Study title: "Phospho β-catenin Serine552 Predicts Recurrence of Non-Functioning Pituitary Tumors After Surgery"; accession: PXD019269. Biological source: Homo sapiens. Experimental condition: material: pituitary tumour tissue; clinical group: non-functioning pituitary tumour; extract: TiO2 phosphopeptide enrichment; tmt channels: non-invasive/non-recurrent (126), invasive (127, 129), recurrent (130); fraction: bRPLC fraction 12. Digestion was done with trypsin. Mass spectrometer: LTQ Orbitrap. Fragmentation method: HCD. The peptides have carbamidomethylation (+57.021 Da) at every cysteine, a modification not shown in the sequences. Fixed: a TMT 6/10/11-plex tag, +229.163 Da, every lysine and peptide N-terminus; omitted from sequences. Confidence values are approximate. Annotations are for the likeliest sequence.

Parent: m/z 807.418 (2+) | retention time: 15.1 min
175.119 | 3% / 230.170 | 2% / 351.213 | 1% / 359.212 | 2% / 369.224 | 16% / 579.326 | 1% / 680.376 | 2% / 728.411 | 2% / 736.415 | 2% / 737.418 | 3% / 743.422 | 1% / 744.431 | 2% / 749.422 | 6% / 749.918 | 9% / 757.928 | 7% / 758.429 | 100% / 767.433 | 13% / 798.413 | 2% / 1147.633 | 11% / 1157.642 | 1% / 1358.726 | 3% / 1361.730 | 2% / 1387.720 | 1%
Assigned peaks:
m/z 175.119: y1
m/z 369.224: y3
m/z 359.212: b1
m/z 351.213: y3-H2O
m/z 1157.642: y9-H3PO4
m/z 579.326: y9-H3PO4^2
m/z 1147.633: b7-H3PO4
m/z 758.429: p-H3PO4^2
m/z 798.413: p-H2O^2
m/z 230.170: cleaved tag
Best hit: ESTSSKS[Phospho]PPR
How sure: 0.75
Other possibilities: something else (0.25)